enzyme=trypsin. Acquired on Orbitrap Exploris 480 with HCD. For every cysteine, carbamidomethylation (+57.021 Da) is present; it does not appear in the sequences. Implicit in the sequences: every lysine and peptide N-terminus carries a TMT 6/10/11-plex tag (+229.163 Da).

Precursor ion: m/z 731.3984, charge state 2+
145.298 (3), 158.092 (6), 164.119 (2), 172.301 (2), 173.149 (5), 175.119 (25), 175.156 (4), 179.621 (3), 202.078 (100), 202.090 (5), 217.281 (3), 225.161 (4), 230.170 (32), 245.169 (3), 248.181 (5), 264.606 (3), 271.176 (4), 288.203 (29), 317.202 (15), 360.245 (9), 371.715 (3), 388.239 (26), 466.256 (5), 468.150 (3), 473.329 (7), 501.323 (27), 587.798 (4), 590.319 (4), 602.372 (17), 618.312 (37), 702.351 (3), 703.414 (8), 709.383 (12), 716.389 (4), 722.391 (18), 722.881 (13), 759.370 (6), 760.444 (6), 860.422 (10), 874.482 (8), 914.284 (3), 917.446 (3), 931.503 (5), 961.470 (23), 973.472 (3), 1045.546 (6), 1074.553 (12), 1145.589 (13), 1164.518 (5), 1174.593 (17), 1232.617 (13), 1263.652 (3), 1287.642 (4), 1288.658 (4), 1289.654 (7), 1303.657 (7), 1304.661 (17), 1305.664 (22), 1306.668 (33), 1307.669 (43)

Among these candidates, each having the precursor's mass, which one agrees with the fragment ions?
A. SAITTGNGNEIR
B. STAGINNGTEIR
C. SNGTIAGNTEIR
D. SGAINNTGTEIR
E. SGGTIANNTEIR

Pick A, SAITTGNGNEIR.

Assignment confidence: very strong
Fragment assignments:
* 175.119 = y1
* 288.203 = y2
* 702.351 = y6
* 759.370 = y7
* 860.422 = y8
* 961.470 = y9
* 1074.553 = y10
* 1145.589 = y11
* 317.202 = b1
* 388.239 = b2
* 501.323 = b3
* 602.372 = b4
* 703.414 = b5
* 760.444 = b6
* 874.482 = b7
* 931.503 = b8
* 1045.546 = b9
* 1174.593 = b10
* 158.092 = y1-NH3
* 271.176 = y2-NH3
* 360.245 = a2
* 473.329 = a3
* 722.391 = p-H2O++
* 722.881 = p-NH3++
* 230.170 = cleaved tag